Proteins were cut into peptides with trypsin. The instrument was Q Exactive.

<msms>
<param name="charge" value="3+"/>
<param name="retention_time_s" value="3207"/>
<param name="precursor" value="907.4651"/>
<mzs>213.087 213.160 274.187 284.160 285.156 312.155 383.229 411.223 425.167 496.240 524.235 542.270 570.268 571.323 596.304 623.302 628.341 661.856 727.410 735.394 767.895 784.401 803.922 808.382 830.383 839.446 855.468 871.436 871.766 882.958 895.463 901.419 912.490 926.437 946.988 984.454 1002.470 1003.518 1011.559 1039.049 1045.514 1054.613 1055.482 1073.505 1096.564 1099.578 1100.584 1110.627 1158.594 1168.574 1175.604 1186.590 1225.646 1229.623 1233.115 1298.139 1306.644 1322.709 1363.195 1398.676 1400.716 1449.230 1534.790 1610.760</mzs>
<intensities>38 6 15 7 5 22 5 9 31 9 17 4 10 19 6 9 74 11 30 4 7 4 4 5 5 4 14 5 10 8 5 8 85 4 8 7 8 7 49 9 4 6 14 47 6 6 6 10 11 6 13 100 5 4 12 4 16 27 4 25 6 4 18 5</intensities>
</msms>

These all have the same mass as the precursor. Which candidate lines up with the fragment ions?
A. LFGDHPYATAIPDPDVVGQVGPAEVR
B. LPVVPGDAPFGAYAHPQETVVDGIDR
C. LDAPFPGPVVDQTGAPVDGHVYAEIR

Final answer: A, LFGDHPYATAIPDPDVVGQVGPAEVR. Series b and y, matched ions: 21 for A, 1 for B and 1 for C.

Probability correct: 99%
Ions assigned:
| m/z | ion |
|---|---|
| 1186.590 | b11 |
| 912.490 | y9 |
| 628.341 | y6 |
| 1011.559 | y10 |
| 1073.505 | b10 |
| 213.087 | int. PD |
| 425.167 | int. PDPD |
| 727.410 | y7 |
| 1322.709 | y13 |
| 1398.676 | b13 |
| 312.155 | int. PDV |
| 571.323 | y5 |
| 1534.790 | y15 |
| 524.235 | int. PDPDV |
| 274.187 | y2 |
| 855.468 | y8 |
| 1158.594 | a11 |
| 661.856 | y13²⁺ |
| 570.268 | b5 |
| 1110.627 | y11 |
| 623.302 | int. PDPDVV |
| 411.223 | int. PDVV |
| 901.419 | b8 |
| 1002.470 | b9 |
| 767.895 | y15²⁺ |
| 984.454 | b9-H2O |
| 1168.574 | b11-H2O |
| 596.304 | int. PDVVGQ |
| 895.463 | y9-NH3 |
| 1225.646 | y12 |
| 285.156 | int. VGQ |
| 1610.760 | b15 |
| 830.383 | b7 |
| 383.229 | int. TAIP |
| 542.270 | a5 |
| 1045.514 | a10 |